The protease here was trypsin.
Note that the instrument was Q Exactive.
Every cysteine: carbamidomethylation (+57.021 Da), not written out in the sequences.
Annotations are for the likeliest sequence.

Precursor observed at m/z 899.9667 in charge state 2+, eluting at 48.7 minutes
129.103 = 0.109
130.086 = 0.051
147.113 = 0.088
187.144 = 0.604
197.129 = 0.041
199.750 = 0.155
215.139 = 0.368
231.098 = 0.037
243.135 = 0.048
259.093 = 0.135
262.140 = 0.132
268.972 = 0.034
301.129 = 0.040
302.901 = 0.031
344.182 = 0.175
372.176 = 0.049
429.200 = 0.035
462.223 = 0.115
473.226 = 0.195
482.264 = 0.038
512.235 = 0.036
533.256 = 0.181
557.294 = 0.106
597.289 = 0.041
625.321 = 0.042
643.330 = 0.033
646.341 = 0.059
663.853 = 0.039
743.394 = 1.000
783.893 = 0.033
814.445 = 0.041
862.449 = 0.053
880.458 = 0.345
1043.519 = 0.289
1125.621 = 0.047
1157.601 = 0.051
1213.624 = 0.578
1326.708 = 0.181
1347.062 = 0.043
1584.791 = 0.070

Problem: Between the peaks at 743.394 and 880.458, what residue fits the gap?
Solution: Gap 137.064: histidine (H), residue mass 137.059.

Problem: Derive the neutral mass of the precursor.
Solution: 1797.919 Da = 2 × (m/z − 1.00728).

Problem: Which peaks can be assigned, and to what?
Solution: 147.11 (y1+ +K), 262.14 (y2+ +D), 462.22 (y4+ +AE), 533.26 (y5+ +A), 646.34 (y6+ +I), 743.39 (y7+ +P), 880.46 (y8+ +H), 1043.52 (y9+ +Y), 1213.62 (y11+ +GI), 1326.71 (y12+ +L), 663.85 (y12++), 1584.79 (y14+ +EE), 215.14 (b2+ +TI), 344.18 (b3+ +E), 473.23 (b4+ +E), 643.33 (b6+ +LG), 129.10 (y1-H2O+), 130.09 (y1-NH3+), 862.45 (y8-H2O+), 783.89 (y14-H2O++), 197.13 (b2-H2O+), 625.32 (b6-H2O+), 187.14 (a2+), 231.10 (int(EE-CO)), 243.14 (int(IE)), 259.09 (int(EE)), 301.13 (int(YH)), 372.18 (int(IEE)), 429.20 (int(EELG)), 482.26 (int(PIAAE)), 597.29 (int(PIAAED))

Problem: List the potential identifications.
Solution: {"TIEELGIYHPIAAEDK": "99%"}

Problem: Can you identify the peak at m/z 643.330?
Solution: m/z 643.330 is labelled b6+, which refers to the first 6 residues (TIEELG), charge 1+.